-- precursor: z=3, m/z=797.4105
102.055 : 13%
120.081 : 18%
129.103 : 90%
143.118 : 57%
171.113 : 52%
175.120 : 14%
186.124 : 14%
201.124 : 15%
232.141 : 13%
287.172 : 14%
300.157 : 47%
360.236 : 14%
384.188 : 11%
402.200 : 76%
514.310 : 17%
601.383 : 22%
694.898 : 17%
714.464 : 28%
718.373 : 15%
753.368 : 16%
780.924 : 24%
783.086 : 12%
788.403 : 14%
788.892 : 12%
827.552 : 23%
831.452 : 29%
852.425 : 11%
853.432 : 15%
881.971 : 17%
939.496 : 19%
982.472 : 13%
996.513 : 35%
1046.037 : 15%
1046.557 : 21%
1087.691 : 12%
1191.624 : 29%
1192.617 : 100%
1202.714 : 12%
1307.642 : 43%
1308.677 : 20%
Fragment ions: y1 (175.120), y2 (232.141), y3 (360.236), y5 (601.383), y6 (714.464), y7 (827.552), y9 (1087.691), y10 (1202.714), y12^2 (694.898), y14^2 (780.924), y15^2 (831.452), y16^2 (881.971), y17^2 (939.496), y18^2 (996.513), y19^2 (1046.037), b2 (171.113), b3 (300.157), a2 (143.118), internal KG (186.124), imm E (102.055), imm F (120.081)
Peptide call: GLEVNDTTGDGEDFLLLQLKGR
Estimated confidence: very likely
Competing matches: nothing close
Mods: none
Formula: C103H168N28O37
Calculated monoisotopic mass: 2389.2125 Da
Share of listed intensity explained: 47%
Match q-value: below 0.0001
Measured neutral mass: 2389.210 Da
Stretches of unproven order: G1-L2, G9-D10, G11-E12, F14-L15, Q18-L19

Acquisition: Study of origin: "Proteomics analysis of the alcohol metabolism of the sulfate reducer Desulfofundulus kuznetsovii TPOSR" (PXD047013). Species sampled: Desulfofundulus sp. TPOSR. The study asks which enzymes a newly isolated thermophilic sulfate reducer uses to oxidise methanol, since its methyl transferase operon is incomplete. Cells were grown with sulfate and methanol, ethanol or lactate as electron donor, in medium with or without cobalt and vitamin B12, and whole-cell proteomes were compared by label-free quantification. The peptides come from proteins digested with trypsin. Instrument: Orbitrap Exploris 480; fragmentation: HCD.